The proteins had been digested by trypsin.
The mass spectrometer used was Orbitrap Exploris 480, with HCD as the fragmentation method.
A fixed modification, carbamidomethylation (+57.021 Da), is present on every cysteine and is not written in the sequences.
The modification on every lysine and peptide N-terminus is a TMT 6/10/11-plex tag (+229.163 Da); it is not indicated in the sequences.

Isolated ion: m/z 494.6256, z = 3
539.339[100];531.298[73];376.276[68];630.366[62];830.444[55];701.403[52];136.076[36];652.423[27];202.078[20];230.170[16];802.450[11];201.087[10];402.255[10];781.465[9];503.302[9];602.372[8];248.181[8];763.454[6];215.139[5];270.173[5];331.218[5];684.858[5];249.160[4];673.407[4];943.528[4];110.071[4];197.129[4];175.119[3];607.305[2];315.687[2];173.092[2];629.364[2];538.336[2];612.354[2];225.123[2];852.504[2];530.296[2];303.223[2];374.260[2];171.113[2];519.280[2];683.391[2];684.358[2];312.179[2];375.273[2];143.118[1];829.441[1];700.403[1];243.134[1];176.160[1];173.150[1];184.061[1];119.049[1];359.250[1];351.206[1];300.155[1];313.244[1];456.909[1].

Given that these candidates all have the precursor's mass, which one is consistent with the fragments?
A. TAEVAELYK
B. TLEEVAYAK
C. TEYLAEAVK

A: TAEVAELYK. A count of matched b and y ions gives 13 for A, 2 for B and 2 for C.

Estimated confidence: 0.99
Peak labels: 376.276: y1; 539.339: y2; 270.173: y2++; 652.423: y3; 781.465: y4; 852.504: y5; 331.218: b1; 402.255: b2; 531.298: b3; 630.366: b4; 701.403: b5; 830.444: b6; 943.528: b7; 359.250: y1-NH3; 763.454: y4-H2O; 612.354: b4-H2O; 683.391: b5-H2O; 303.223: a1; 374.260: a2; 503.302: a3; 602.372: a4; 673.407: a5; 802.450: a6; 143.118: VA-CO internal; 171.113: VA internal; 173.092: AE-CO internal; 201.087: AE internal; 215.139: EL-CO internal; 225.123: EL-H2O internal; 243.134: EL internal; 300.155: AEV internal; 136.076: imm(Y); 230.170: tag ion